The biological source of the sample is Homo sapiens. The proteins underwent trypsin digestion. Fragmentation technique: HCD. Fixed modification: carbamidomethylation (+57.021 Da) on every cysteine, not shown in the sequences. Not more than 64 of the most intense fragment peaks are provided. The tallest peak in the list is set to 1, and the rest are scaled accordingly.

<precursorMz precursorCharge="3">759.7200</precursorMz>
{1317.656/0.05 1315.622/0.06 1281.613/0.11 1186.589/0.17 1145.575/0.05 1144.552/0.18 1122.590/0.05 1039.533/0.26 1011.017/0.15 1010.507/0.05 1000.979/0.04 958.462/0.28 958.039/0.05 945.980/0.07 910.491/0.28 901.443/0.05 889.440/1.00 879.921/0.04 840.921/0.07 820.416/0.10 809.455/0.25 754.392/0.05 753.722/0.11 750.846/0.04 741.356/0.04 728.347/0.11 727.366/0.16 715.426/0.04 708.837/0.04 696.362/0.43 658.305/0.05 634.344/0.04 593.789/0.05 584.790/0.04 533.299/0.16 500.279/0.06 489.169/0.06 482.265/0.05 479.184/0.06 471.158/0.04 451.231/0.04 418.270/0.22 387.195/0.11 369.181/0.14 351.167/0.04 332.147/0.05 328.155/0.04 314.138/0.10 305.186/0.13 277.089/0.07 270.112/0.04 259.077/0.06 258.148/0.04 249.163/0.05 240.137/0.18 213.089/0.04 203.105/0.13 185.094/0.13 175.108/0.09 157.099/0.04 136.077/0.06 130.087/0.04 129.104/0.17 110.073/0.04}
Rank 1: EKELPGQTLHWGPEATEAAGR, probability 90%
PTMs: none
Formula: C99H153N29O33
Precursor mass error: +8.6 ppm
Explained intensity: 40%
Observed mass: 2276.138 Da
Order not fixed by the main ion series: E1-K2, G6-L9, P13-R21
Labelled peaks:
| m/z | ion |
|---|---|
| 110.073 | imm H |
| 185.094 | b3-H2O^2 |
| 240.137 | b2-H2O |
| 258.148 | b2 |
| 369.181 | b3-H2O |
| 387.195 | b3 |
| 451.231 | y9^2 |
| 482.265 | b4-H2O |
| 500.279 | b4 |
| 634.344 | int(PGQTLH) |
| 658.305 | y7-NH3 |
| 753.722 | parent-H2O^3 |
| 840.921 | y16^2 |
| 889.440 | y17^2 |
| 901.443 | y9 |
| 945.980 | y18^2 |
| 958.462 | y10 |
| 1010.507 | y19^2 |
| 1144.552 | y11 |
| 1281.613 | y12 |